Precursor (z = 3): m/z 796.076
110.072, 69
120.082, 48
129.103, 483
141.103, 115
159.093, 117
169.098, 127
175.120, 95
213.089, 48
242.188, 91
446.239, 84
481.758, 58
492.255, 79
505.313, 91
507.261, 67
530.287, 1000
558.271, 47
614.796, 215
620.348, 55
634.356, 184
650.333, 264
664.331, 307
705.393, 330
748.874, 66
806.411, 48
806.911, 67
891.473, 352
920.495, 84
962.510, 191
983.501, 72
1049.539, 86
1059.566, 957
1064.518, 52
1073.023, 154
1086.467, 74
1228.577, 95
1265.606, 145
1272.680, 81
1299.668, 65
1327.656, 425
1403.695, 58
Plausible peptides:
- LKEEFQHAMGGVPAWAETTKR (98%)
Modified residues: none
Calculated mass: 2385.1899 Da
Bonds covered: 12 of 20
Species: Homo sapiens
Observed mass: 2385.206 Da
Order not shown by the fragments: L1-K2, E3-Q6, H7-A8, T18-K20
Peaks accounted for: y1 175.120 | y4 505.313 | y5 634.356 | y6 705.393 | y7 891.473 | y7++ 446.239 | y8 962.510 | y8++ 481.758 | y9 1059.566 | y9++ 530.287 | y12 1272.680 | y15++ 806.411 | y19++ 1073.023 | b2 242.188 | b8 983.501 | b8++ 492.255 | b11 1228.577 | b11++ 614.796 | b12 1327.656 | b12++ 664.331 | a12 1299.668 | internal-PA-CO 141.103 | internal-PA 169.098 | imm(H) 110.072 | imm(F) 120.082 | imm(W) 159.093 | y15++ isotope 806.911

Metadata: Source organism: Homo sapiens. The proteins had been digested by trypsin. The experiment used HCD for fragmentation.